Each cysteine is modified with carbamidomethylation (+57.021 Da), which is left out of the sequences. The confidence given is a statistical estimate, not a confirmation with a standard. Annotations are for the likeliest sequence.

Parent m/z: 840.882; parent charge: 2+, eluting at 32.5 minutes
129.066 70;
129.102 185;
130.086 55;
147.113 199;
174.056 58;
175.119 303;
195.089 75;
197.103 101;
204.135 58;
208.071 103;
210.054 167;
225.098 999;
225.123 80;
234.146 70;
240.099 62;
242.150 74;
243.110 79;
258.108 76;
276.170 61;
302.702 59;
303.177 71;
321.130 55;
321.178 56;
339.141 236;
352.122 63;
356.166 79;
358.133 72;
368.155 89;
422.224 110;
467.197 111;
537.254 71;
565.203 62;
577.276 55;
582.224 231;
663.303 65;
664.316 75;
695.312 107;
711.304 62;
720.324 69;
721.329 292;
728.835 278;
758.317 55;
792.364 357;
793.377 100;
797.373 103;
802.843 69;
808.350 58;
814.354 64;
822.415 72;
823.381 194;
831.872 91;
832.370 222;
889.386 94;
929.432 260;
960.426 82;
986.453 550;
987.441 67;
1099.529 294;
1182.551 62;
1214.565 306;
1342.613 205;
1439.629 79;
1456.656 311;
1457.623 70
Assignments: 175.119 [y1 +R]; 577.276 [y4 +CLQ[+0.9840]]; 664.316 [y5 +S]; 721.329 [y6 +G]; 792.364 [y7 +A]; 929.432 [y8 +H]; 986.453 [y9 +G]; 1099.529 [y10 +L]; 1214.565 [y11 +D]; 1342.613 [y12 +Q]; 1456.656 [y13 +N]; 728.835 [y13²⁺]; 797.373 [y14²⁺ +H]; 225.098 [b2 +SH]; 339.141 [b3 +N]; 467.197 [b4 +Q]; 582.224 [b5 +D]; 695.312 [b6 +L]; 889.386 [b8 +GH]; 960.426 [b9 +A]; 663.303 [y12-NH3²⁺]; 1439.629 [y13-NH3]; 720.324 [y13-NH3²⁺]; 321.130 [b3-H2O]; 565.203 [b5-NH3]; 368.155 [b7-NH3²⁺]; 197.103 [a2]; 831.872 [precursor-H2O²⁺]; 832.370 [precursor-NH3²⁺]; 129.066 [internal AG]; 195.089 [internal GH]; 243.110 [internal NQ]; 358.133 [internal NQD]
Proposed sequence: SHNQDLGHAGSCLQ[+0.9840]R
Assignment confidence: 80%
Observed mass: 1679.749 Da

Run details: The study's record names Caenorhabditis elegans and Homo sapiens. Protein cleavage by trypsin. Instrument and fragmentation method: Q Exactive HF, HCD.